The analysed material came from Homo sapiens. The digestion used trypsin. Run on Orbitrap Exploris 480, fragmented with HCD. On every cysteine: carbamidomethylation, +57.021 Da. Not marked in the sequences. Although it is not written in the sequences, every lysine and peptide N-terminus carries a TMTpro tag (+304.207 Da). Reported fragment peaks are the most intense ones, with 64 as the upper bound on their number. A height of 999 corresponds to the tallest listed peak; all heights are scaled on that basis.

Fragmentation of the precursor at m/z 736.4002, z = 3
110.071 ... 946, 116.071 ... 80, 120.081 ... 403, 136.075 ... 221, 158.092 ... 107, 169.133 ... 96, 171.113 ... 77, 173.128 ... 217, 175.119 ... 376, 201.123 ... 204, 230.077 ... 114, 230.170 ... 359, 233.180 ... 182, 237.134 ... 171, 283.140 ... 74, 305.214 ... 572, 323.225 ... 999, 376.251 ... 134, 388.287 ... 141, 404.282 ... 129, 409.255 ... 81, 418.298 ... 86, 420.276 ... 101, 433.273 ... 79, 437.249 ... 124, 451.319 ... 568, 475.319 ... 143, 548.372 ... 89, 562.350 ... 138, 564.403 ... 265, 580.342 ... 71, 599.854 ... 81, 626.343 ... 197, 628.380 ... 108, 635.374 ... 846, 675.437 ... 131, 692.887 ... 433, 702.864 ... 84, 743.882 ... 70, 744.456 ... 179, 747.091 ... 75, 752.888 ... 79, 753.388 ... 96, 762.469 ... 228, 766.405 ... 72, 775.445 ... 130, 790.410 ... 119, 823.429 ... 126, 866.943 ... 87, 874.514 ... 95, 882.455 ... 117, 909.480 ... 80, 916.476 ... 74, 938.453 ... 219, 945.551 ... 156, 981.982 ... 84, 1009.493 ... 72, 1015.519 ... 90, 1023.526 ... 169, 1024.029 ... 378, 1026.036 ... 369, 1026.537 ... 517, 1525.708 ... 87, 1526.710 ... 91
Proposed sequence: AGFAGDDAPRAVFPSIVGR
Estimated probability: 99%
Chemical formula: C93[13C]7H156N26[15N]2O28
Calculated monoisotopic mass: 2206.1819 Da
Intensity explained: 33%
Bonds covered: 12 of 18
Observed mass: 2206.179 Da
Residues the ladder does not order: A4-D6, P9-R10, P14-S15, I16-G18
Ions assigned:
110.071 ... 946 <?>, 116.071 ... 80 <?>, 120.081 ... 403 <imm(F)>, 136.075 ... 221 <?>, 158.092 ... 107 <y_1-NH3>, 169.133 ... 96 <?>, 171.113 ... 77 <?>, 173.128 ... 217 <?>, 175.119 ... 376 <y_1>, 201.123 ... 204 <?>, 230.077 ... 114 <?>, 230.170 ... 359 <?>, 233.180 ... 182 <?>, 237.134 ... 171 <?>, 283.140 ... 74 <?>, 305.214 ... 572 <whole tag>, 323.225 ... 999 <?>, 376.251 ... 134 <b_1>, 388.287 ... 141 <?>, 404.282 ... 129 <?>, 409.255 ... 81 <?>, 418.298 ... 86 <?>, 420.276 ... 101 <?>, 433.273 ... 79 <b_2>, 437.249 ... 124 <?>, 451.319 ... 568 <?>, 475.319 ... 143 <?>, 548.372 ... 89 <?>, 562.350 ... 138 <?>, 564.403 ... 265 <?>, 580.342 ... 71 <b_3>, 599.854 ... 81 <y_11^2+>, 626.343 ... 197 <?>, 628.380 ... 108 <y_6>, 635.374 ... 846 <y_12^2+>, 675.437 ... 131 <?>, 692.887 ... 433 <y_13^2+>, 702.864 ... 84 <?>, 743.882 ... 70 <?>, 744.456 ... 179 <?>, 747.091 ... 75 <?>, 752.888 ... 79 <?>, 753.388 ... 96 <?>, 762.469 ... 228 <?>, 766.405 ... 72 <?>, 775.445 ... 130 <y_7>, 790.410 ... 119 <b_13^2+>, 823.429 ... 126 <b_6>, 866.943 ... 87 <?>, 874.514 ... 95 <y_8>, 882.455 ... 117 <b_15^2+>, 909.480 ... 80 <?>, 916.476 ... 74 <y_18^2+>, 938.453 ... 219 <b_7>, 945.551 ... 156 <y_9>, 981.982 ... 84 <?>, 1009.493 ... 72 <b_8>, 1015.519 ... 90 <?>, 1023.526 ... 169 <?>, 1024.029 ... 378 <?>, 1026.036 ... 369 <?>, 1026.537 ... 517 <?>, 1525.708 ... 87 <?>, 1526.710 ... 91 <?>